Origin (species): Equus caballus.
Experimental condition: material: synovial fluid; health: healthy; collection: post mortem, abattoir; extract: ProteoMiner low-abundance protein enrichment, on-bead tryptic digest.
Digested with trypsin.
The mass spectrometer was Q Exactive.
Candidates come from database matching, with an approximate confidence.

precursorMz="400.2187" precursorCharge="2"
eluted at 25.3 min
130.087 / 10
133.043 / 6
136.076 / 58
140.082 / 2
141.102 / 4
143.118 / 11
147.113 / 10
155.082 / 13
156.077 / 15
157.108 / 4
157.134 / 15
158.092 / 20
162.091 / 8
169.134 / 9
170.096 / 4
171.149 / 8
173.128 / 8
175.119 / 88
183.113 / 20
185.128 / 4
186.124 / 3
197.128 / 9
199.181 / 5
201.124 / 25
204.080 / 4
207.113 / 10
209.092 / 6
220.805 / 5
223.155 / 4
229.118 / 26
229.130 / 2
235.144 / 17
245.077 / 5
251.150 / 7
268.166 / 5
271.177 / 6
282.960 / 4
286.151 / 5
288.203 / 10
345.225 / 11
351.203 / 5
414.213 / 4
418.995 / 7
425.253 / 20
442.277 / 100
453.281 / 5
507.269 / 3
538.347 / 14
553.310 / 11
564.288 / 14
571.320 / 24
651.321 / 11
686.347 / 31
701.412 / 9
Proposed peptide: IDEPGLR - 99%
PTMs: none | Elemental formula: C34H58N10O12 | Theoretical neutral mass: 798.4236 Da | Neutral mass: 798.423 Da
Peak assignments: 442.277 [y4] | 175.119 [y1] | 686.347 [y6] | 229.118 [b2] | 201.124 [a2] | 571.320 [y5] | 425.253 [y4-NH3] | 158.092 [y1-NH3] | 155.082 [int PG] | 345.225 [y3] | 553.310 [y5-H2O] | 288.203 [y2] | 271.177 [y2-NH3] | 245.077 [int DE] | 268.166 [int PGL] | 157.108 [y1-H2O]